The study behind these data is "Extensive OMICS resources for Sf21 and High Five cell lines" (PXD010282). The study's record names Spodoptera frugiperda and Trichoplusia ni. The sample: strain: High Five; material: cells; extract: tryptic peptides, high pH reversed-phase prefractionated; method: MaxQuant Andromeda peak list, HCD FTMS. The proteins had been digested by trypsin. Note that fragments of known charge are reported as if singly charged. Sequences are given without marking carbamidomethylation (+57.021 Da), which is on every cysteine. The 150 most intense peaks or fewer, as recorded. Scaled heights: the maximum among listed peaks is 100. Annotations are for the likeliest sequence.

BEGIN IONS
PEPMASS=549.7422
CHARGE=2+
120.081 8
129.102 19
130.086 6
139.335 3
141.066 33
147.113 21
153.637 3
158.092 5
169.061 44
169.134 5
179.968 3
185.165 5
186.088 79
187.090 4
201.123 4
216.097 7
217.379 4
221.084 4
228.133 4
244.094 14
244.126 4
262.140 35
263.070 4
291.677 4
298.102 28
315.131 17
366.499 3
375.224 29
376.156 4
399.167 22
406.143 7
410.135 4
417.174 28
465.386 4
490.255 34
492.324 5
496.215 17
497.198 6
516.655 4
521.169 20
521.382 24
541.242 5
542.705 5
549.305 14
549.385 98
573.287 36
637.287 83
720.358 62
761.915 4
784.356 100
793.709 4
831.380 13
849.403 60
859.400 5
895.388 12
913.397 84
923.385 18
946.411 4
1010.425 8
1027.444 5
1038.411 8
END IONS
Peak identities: 147.113 [y(1)], 262.140 [y(2)], 375.224 [y(3)], 490.255 [y(4)], 637.287 [y(5)], 784.356 [y(6)], 913.397 [y(7)], 1027.444 [y(8)], 186.088 [b(2)], 315.131 [b(3)], 129.102 [y(1)-18], 130.086 [y(1)-17], 573.287 [y(5)-64], 720.358 [y(6)-64], 849.403 [y(7)-64], 895.388 [y(7)-18], 169.061 [b(2)-17], 298.102 [b(3)-17], 158.092 [a(2)], 216.097 [int. NE-28], 244.094 [int. NE], 263.070 [int. M[Oxidation]D], 376.156 [int. M[Oxidation]DL], 410.135 [int. FM[Oxidation]D], 120.081 [imm(F)], 187.090 [b(2)+i]
First choice: ANEFM[Oxidation]DLDK (99%)
Modified residues: oxidation on M5 | Molecular formula: C46H71N11O18S | Theoretical neutral mass: 1097.4699 Da | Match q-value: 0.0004 | Measured neutral mass: 1097.470 Da | Order not shown by the fragments: none